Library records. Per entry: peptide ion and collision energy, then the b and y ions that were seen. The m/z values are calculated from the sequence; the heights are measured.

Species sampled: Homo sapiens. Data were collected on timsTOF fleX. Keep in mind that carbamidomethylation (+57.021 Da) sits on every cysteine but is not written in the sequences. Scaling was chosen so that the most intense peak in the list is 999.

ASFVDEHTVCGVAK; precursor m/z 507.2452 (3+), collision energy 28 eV
mz 558.261 intens 200 y10^2
mz 681.330 intens 166 y12^2
mz 687.311 intens 999 b13^2
mz 871.445 intens 383 y8
mz 887.389 intens 200 b8
mz 1000.488 intens 433 y9
mz 1115.515 intens 633 y10

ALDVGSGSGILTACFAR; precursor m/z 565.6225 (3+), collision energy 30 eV
mz 648.822 intens 756 y13^2
mz 838.424 intens 999 y7
mz 857.436 intens 594 b10
mz 970.520 intens 297 b11
mz 1095.562 intens 621 y10

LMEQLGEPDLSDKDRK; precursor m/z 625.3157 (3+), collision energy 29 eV
mz 750.886 intens 446 y13^2
mz 815.408 intens 323 y14^2
mz 861.479 intens 692 y7
mz 864.417 intens 738 b15^2
mz 880.928 intens 999 y15^2
mz 1073.559 intens 446 y9

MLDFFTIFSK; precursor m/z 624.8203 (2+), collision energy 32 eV
mz 755.343 intens 264 b6
mz 889.482 intens 132 y7
mz 1004.509 intens 999 y8
mz 1015.496 intens 547 b8
mz 1117.593 intens 528 y9

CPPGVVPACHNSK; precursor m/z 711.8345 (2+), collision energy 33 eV
mz 813.367 intens 584 y7
mz 912.436 intens 545 y8
mz 938.422 intens 467 b9
mz 1011.504 intens 843 y9
mz 1068.526 intens 285 y10
mz 1075.481 intens 143 b10
mz 1165.578 intens 999 y11

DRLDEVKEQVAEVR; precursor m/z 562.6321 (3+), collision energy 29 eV
mz 474.267 intens 536 y4
mz 830.437 intens 950 y7
mz 856.452 intens 999 b7
mz 958.532 intens 609 y8
mz 985.495 intens 585 b8

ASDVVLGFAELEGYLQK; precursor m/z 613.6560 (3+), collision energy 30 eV
mz 850.467 intens 777 y7
mz 979.509 intens 999 y8
mz 989.494 intens 365 b10
mz 1050.547 intens 936 y9
mz 1102.578 intens 666 b11